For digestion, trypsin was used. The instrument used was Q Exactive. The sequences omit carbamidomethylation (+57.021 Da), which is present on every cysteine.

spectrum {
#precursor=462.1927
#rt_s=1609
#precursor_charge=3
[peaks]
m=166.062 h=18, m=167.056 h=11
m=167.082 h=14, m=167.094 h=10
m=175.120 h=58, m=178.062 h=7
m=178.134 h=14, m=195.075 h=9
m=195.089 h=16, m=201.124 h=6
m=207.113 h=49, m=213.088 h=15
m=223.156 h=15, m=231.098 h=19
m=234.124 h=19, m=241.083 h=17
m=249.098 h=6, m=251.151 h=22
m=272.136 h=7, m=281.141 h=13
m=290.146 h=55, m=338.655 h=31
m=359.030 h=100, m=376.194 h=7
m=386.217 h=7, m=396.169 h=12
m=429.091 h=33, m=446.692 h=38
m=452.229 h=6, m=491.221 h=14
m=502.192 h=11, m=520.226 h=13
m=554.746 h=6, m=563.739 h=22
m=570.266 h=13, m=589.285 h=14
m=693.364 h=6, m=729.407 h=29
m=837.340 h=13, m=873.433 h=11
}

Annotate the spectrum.
y(1) +R at 175.120, y(2) +D at 290.146, y(4)++ +RD at 281.141, y(5)++ +D at 338.655, y(6)++ +D at 396.169, y(7)++ +T at 446.692, y(8)++ +F at 520.226, y(9)++ +S at 563.739, y(2)-H2O at 272.136, b(2)-H2O at 241.083, a(2) at 231.098, DDRD internal at 502.192

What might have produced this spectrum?
1) EESFTDDRDDR [almost certain]

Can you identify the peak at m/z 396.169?
The m/z 396.169 peak is y(6)++, meaning the last 6 residues (DDRDDR), charge 2+.

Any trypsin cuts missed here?
Missed sites: 1, after R8.

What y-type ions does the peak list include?
y1, y2, y4, y5, y6, y7, y8 and y9.

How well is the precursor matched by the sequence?
A theoretical m/z of 462.1919 puts the error at +1.7 ppm.